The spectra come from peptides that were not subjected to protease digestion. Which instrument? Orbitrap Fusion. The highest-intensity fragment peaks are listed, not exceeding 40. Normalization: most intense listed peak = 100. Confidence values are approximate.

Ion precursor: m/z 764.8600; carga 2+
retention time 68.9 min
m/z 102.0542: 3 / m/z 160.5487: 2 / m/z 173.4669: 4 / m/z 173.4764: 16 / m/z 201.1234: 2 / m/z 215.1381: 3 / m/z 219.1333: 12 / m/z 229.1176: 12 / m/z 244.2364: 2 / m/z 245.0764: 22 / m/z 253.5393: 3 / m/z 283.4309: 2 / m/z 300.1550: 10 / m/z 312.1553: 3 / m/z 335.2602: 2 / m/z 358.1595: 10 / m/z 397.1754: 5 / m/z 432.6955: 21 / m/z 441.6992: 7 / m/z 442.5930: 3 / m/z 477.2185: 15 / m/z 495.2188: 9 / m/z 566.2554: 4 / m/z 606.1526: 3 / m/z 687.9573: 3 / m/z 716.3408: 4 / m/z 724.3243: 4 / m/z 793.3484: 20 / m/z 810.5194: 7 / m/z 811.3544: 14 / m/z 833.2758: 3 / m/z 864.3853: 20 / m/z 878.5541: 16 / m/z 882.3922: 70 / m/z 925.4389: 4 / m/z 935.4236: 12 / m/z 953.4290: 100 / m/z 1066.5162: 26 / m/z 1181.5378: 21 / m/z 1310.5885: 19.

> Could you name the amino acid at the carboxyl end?
That is serine (S).

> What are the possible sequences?
1. APAGPGDSASAALDELS: 99%

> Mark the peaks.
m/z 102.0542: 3 imm. E / m/z 160.5487: 2 ? / m/z 173.4669: 4 ? / m/z 173.4764: 16 ? / m/z 201.1234: 2 y(2)-H2O / m/z 215.1381: 3 ? / m/z 219.1333: 12 y(2) / m/z 229.1176: 12 internal LD / m/z 244.2364: 2 ? / m/z 245.0764: 22 internal DE / m/z 253.5393: 3 ? / m/z 283.4309: 2 ? / m/z 300.1550: 10 internal ALD / m/z 312.1553: 3 ? / m/z 335.2602: 2 ? / m/z 358.1595: 10 internal LDE / m/z 397.1754: 5 ? / m/z 432.6955: 21 ? / m/z 441.6992: 7 ? / m/z 442.5930: 3 ? / m/z 477.2185: 15 ? / m/z 495.2188: 9 internal PAGPGD / m/z 566.2554: 4 b(7) / m/z 606.1526: 3 ? / m/z 687.9573: 3 ? / m/z 716.3408: 4 ? / m/z 724.3243: 4 b(9) / m/z 793.3484: 20 b(10)-H2O / m/z 810.5194: 7 ? / m/z 811.3544: 14 b(10) / m/z 833.2758: 3 ? / m/z 864.3853: 20 b(11)-H2O / m/z 878.5541: 16 ? / m/z 882.3922: 70 b(11) / m/z 925.4389: 4 a(12) / m/z 935.4236: 12 b(12)-H2O / m/z 953.4290: 100 b(12) / m/z 1066.5162: 26 b(13) / m/z 1181.5378: 21 b(14) / m/z 1310.5885: 19 b(15).

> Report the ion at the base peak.
The annotation at m/z 953.4290 is b(12), which stands for the first 12 residues (APAGPGDSASAA), charge 1+.

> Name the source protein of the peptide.
NIPA-like protein 2 (NIPAL2, Q9H841), residues 5 to 21.